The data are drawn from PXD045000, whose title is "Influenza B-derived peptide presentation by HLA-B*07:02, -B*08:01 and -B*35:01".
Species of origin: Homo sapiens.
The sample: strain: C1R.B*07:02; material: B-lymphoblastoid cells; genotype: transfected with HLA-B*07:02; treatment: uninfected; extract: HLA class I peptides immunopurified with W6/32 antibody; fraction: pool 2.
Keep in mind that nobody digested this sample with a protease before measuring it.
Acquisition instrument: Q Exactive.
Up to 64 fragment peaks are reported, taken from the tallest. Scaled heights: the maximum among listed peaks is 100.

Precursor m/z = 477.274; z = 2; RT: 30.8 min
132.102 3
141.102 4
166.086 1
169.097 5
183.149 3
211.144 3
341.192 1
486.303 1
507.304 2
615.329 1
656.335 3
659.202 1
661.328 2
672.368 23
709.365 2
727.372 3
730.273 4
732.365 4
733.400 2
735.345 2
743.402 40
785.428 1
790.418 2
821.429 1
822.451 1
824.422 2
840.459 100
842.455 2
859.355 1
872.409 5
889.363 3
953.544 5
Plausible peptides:
* IPAGERPTI (confidence 99%)
Calculated monoisotopic mass: 952.5342 Da
Explained intensity: 81%
Taxon: Homo sapiens
Neutral mass: 952.533 Da
Residues whose order the peaks leave open: G4-E5, R6-T8
Annotation:
m/z 132.10: y1
m/z 486.30: y4
m/z 672.37: y6
m/z 743.40: y7
m/z 840.46: y8
m/z 211.14: b2
m/z 822.45: b8
m/z 183.15: a2
m/z 953.54: precursor
m/z 141.10: internal PA-CO
m/z 169.10: internal PA